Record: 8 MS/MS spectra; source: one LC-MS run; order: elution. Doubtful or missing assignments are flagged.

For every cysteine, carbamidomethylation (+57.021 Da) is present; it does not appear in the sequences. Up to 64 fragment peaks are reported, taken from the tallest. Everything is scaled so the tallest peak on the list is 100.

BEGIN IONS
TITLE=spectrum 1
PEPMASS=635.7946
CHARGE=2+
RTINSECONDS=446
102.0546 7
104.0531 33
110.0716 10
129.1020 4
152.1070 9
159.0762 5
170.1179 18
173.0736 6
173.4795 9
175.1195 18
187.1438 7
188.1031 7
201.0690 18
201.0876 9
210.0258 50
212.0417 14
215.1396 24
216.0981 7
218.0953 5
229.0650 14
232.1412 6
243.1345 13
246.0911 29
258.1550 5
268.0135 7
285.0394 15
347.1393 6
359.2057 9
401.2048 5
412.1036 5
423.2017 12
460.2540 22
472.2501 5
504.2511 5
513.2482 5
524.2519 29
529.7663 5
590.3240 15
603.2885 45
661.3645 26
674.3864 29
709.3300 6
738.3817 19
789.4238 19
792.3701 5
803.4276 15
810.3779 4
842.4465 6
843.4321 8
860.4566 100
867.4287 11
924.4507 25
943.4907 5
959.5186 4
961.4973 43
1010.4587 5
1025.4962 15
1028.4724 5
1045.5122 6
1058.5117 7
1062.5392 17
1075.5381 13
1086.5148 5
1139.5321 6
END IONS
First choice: MNTGEK(hib)TTM(ox)R
Reliability: 90%
Chemical formula: C49H87N15O20S2
Ions assigned: imm. E = 102.0546, imm. M = 104.0531, y1 = 175.1195, a2 = 218.0953, b2-17 = 229.0650, b2 = 246.0911, y2-64 = 258.1550, b3 = 347.1393, y3-64 = 359.2057, GEK(hib) internal = 401.2048, y3 = 423.2017, y4-64 = 460.2540, y8-18^2 = 504.2511, y8^2 = 513.2482, y4 = 524.2519, y5-64 = 674.3864, y5 = 738.3817, y6-64 = 803.4276, y6 = 867.4287, y7 = 924.4507, y8-64 = 961.4973, y8 = 1025.4962, y9-64 = 1075.5381, y9 = 1139.5321

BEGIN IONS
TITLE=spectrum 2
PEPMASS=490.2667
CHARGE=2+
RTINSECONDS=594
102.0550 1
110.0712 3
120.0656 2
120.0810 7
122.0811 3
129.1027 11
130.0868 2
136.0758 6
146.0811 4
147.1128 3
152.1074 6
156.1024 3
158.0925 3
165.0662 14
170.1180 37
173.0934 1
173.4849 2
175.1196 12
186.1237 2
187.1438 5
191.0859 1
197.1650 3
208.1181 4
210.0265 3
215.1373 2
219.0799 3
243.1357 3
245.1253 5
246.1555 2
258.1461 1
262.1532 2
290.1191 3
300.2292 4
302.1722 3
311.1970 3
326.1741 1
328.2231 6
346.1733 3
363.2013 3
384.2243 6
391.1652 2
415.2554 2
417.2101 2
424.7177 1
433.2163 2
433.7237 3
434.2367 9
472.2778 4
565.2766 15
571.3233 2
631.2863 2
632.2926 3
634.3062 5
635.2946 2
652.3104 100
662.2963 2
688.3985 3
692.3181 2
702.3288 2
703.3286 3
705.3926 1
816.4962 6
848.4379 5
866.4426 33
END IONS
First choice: IK(hib)SMATSR
Reliability: 90%
Chemical formula: C40H74N12O14S
Ions assigned: y1-17 = 158.0925, AT internal = 173.0934, y1 = 175.1196, SM-28 internal = 191.0859, SM internal = 219.0799, y2-17 = 245.1253, y2 = 262.1532, SMA internal = 290.1191, a2 = 300.2292, K(hib)S internal = 302.1722, b2-17 = 311.1970, b2 = 328.2231, y3-17 = 346.1733, y3 = 363.2013, SMAT internal = 391.1652, b3 = 415.2554, y4-17 = 417.2101, y7-18^2 = 424.7177, y7^2 = 433.7237, y4 = 434.2367, y5 = 565.2766, y6-18 = 634.3062, y6 = 652.3104, y7-18 = 848.4379, y7 = 866.4426

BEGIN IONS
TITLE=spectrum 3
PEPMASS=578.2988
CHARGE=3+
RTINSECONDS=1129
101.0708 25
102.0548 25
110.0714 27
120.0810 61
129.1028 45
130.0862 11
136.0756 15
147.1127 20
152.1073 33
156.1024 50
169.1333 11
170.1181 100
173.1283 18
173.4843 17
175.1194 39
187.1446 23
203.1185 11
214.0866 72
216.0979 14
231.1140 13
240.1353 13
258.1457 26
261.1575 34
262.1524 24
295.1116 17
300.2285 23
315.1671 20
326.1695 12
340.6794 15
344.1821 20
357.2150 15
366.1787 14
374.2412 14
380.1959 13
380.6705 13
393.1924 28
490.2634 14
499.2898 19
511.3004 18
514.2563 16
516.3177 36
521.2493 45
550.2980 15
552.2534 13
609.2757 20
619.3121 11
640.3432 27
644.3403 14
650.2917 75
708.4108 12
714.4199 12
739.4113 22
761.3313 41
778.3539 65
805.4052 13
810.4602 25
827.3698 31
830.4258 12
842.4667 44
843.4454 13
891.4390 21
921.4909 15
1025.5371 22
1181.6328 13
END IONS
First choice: KELQK(hib)ELQEQMSR
Reliability: 90%
Chemical formula: C72H125N21O26S
Ions assigned: imm. Q = 101.0708, imm. E = 102.0548, y1 = 175.1194, b2-18 = 240.1353, b2 = 258.1457, y2 = 262.1524, b5^2 = 357.2150, y3 = 393.1924, b4 = 499.2898, y4 = 521.2493, y5 = 650.2917, y6-17 = 761.3313, y6 = 778.3539, b6 = 842.4667, y7 = 891.4390

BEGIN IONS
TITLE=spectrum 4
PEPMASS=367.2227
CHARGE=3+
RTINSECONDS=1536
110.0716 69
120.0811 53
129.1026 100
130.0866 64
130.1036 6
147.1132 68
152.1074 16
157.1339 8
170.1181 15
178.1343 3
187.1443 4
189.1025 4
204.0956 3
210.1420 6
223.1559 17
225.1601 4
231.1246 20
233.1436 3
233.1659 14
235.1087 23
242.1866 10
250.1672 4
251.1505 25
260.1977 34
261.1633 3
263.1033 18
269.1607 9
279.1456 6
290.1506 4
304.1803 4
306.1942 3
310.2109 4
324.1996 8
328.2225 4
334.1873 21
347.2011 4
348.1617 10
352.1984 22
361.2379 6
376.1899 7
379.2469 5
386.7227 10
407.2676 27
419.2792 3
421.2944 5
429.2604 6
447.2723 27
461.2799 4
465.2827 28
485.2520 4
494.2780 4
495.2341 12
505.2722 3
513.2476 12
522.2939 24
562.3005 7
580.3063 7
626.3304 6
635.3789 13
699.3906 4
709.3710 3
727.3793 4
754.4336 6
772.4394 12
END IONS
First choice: LK(hib)HLDFLK
Reliability: 80%
Ions assigned: imm. H = 110.0716, imm. F = 120.0811, y1-18 = 129.1026, y1-17 = 130.0866, y1 = 147.1132, HL-28 internal = 223.1559, b3^2 = 233.1436, DF-28 internal = 235.1087, y2-18 = 242.1866, HL internal = 251.1505, y2 = 260.1977, DF internal = 263.1033, b2-18 = 310.2109, b2 = 328.2225, b5^2 = 347.2011, K(hib)H internal = 352.1984, LDF internal = 376.1899, y6^2 = 386.7227, y3 = 407.2676, b3-18 = 447.2723, b3 = 465.2827, y4-17 = 505.2722, HLDF internal = 513.2476, y4 = 522.2939, y5 = 635.3789, y6-18 = 754.4336, y6 = 772.4394

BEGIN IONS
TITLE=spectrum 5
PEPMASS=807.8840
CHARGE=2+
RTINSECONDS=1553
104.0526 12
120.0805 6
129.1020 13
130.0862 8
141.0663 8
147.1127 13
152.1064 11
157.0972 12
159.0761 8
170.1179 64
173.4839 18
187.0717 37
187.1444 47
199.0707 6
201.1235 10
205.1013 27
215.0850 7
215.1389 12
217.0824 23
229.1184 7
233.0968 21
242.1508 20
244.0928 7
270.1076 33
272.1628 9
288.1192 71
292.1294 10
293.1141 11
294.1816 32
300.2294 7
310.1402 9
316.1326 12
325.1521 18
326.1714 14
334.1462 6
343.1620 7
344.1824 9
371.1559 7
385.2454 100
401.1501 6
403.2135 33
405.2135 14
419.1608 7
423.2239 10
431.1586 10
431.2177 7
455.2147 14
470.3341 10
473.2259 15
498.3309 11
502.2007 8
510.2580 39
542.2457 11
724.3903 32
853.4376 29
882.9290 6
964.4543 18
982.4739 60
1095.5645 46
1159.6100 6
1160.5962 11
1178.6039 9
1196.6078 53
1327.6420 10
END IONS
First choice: ADTMTLEEK(hib)SEFK
Reliability: 90%
Chemical formula: C69H111N15O27S
Ions assigned: imm. M = 104.0526, imm. F = 120.0805, y1-18 = 129.1020, y1-17 = 130.0862, y1 = 147.1127, a2 = 159.0761, b2 = 187.0717, TL-28 internal = 187.1444, DT-18 internal = 199.0707, TM-28 internal = 205.1013, TM-18 internal = 215.0850, TL internal = 215.1389, DT internal = 217.0824, TM internal = 233.0968, b3-18 = 270.1076, b3 = 288.1192, y2 = 294.1816, TMT-18 internal = 316.1326, EK(hib)-18 internal = 326.1714, TMT internal = 334.1462, EK(hib) internal = 344.1824, b4-18 = 401.1501, y3-18 = 405.2135, b4 = 419.1608, y3 = 423.2239, EK(hib)S internal = 431.2177, EEK(hib)-18 internal = 455.2147, EEK(hib) internal = 473.2259, b5-18 = 502.2007, y4 = 510.2580, y5 = 724.3903, y6 = 853.4376, y7-18 = 964.4543, y7 = 982.4739, y8 = 1095.5645, y9-18 = 1178.6039, y9 = 1196.6078, y10 = 1327.6420

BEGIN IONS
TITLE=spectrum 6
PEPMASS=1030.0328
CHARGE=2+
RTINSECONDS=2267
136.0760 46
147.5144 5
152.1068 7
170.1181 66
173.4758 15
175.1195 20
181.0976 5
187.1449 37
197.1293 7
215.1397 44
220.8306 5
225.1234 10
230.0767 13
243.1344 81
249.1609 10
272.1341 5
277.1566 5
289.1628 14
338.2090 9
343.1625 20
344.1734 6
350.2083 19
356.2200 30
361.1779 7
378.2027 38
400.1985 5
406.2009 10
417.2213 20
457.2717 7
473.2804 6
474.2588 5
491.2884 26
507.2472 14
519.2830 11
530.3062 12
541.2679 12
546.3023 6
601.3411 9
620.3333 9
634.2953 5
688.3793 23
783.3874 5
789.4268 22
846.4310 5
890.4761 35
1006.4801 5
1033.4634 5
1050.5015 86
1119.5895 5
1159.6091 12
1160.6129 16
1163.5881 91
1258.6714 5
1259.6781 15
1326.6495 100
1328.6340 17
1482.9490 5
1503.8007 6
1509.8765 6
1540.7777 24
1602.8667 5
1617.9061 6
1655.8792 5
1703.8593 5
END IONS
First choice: ELLYK(hib)YICTTSAIQNR
Reliability: 90%
Chemical formula: C91H147N23O29S
Ions assigned: imm. Y = 136.0760, y1 = 175.1195, a2 = 215.1397, b2-18 = 225.1234, b2 = 243.1344, LY-28 internal = 249.1609, y2-17 = 272.1341, LY internal = 277.1566, y2 = 289.1628, b3-18 = 338.2090, YK(hib)-28 internal = 350.2083, b3 = 356.2200, YK(hib) internal = 378.2027, y3-17 = 400.1985, y3 = 417.2213, a4 = 491.2884, b4 = 519.2830, y4 = 530.3062, YK(hib)Y internal = 541.2679, y5 = 601.3411, y6 = 688.3793, y7 = 789.4268, y8 = 890.4761, y9 = 1050.5015, y10 = 1163.5881, y11 = 1326.6495, y12 = 1540.7777, y13 = 1703.8593

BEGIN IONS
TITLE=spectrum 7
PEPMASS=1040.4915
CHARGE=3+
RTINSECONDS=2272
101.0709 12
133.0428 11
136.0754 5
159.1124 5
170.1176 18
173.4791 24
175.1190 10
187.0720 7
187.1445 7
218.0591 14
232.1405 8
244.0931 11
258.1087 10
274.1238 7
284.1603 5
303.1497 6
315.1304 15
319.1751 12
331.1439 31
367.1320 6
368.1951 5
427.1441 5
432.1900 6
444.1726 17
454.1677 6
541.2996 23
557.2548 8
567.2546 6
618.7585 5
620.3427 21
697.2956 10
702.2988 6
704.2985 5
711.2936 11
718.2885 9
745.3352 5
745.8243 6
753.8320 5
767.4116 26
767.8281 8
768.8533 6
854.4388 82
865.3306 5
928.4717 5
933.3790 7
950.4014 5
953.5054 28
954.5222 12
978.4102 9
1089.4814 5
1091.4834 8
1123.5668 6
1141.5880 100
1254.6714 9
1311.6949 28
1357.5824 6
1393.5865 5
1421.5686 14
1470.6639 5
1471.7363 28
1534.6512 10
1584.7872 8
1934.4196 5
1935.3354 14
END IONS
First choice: ADQELM(ox)TYSHDNIICGITSVSFSK(hib)SGR picked at isotope +1
Reliability: 90%
Chemical formula: C131H208N36O48S2
Ions assigned: imm. Q = 101.0709, imm. C(cam) = 133.0428, imm. Y = 136.0754, y1 = 175.1190, b2 = 187.0720, CG internal = 218.0591, y2 = 232.1405, DQ internal = 244.0931, QE internal = 258.1087, IC internal = 274.1238, b3 = 315.1304, y3 = 319.1751, ICG internal = 331.1439, b4-17 = 427.1441, CGIT internal = 432.1900, b4 = 444.1726, SHDN internal = 454.1677, b5 = 557.2548, y5 = 620.3427, b6 = 704.2985, b12^2 = 711.2936, y6 = 767.4116, b13^2 = 767.8281, y7 = 854.4388, b8-18 = 950.4014, y8 = 953.5054, y10-18 = 1123.5668, y10 = 1141.5880, y11 = 1254.6714, y12 = 1311.6949, b12 = 1421.5686, y13 = 1471.7363, b13 = 1534.6512

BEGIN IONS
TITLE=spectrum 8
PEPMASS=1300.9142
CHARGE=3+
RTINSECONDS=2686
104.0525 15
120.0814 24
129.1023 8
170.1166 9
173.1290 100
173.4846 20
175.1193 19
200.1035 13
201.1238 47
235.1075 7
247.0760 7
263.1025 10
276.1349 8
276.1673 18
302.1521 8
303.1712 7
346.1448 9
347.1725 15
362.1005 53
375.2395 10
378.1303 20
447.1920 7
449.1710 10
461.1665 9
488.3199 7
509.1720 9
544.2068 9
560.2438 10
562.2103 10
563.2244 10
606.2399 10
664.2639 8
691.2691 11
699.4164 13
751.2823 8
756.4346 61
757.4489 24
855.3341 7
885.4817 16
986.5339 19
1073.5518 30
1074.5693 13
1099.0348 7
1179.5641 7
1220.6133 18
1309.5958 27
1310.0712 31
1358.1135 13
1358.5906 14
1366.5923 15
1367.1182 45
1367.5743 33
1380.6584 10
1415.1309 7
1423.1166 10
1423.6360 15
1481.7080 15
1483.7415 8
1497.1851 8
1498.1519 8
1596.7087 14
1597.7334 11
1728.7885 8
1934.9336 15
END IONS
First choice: TVMDDFAQFLDTCCKAADK(hib)DTCFSTEGPNLVTR picked at isotope +1
Reliability: 45%
Not ruled out: TVMDDFAQFLDTCCK(hib)AADKDTCFSTEGPNLVTR picked at isotope +1 [20%]; TVMDDFAQ(deam)FLDTCCK(hib)AADKDTCFSTEGPNLVTR [5%]
Ions assigned under the best match: imm. M = 104.0525, imm. F = 120.0814, a2 = 173.1290, y1 = 175.1193, AQ internal = 200.1035, b2 = 201.1238, FS internal = 235.1075, MD internal = 247.0760, DF internal = 263.1025, QF internal = 276.1349, y2 = 276.1673, VMD internal = 346.1448, FAQ internal = 347.1725, MDD internal = 362.1005, y3 = 375.2395, DDF internal = 378.1303, b4 = 447.1920, DDFA internal = 449.1710, y4 = 488.3199, MDDF internal = 509.1720, b5-18 = 544.2068, b5 = 562.2103, b6-18 = 691.2691, y6 = 699.4164, y7 = 756.4346, y8 = 885.4817, y9 = 986.5339, y10 = 1073.5518, y11 = 1220.6133, y23-17^2 = 1358.1135, y23^2 = 1366.5923, b12-17 = 1367.5743, y12 = 1380.6584, y13 = 1481.7080, y14 = 1596.7087

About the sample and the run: This one is from Mus musculus. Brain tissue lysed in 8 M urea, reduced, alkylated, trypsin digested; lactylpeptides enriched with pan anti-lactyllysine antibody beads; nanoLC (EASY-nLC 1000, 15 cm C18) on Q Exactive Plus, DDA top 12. Protease used: trypsin. For these measurements the instrument was Q Exactive Plus and fragmentation was done by HCD.